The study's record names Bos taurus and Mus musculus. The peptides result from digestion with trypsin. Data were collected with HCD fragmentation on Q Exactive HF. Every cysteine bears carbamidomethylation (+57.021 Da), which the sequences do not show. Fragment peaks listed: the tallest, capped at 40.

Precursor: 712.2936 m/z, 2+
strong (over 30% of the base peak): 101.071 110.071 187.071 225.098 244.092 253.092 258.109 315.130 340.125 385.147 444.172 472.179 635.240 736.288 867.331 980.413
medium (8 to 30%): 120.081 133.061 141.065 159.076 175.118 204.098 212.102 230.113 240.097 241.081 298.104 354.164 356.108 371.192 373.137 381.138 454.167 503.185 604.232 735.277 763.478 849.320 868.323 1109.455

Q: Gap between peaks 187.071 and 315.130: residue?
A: Subtraction gives 128.059, which matches the residue mass of glutamine (Q) (128.059).

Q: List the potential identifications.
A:
1. ADQELMTYSHDN: almost certain, 99%

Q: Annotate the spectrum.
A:
133.06,y1
385.15,y3
472.18,y4
635.24,y5
736.29,y6
867.33,y7
980.41,y8
1109.46,y9
187.07,b2
315.13,b3
444.17,b4
454.17,y4-H2O
849.32,y7-H2O
298.10,b3-NH3
159.08,a2
225.10,int. SH
230.11,int. QE-CO
240.10,int. QE-H2O
244.09,int. DQ
253.09,int. HD
258.11,int. QE
340.13,int. SHD
371.19,int. QEL
373.14,int. DQE
503.19,int. YSHD
101.07,imm Q
110.07,imm H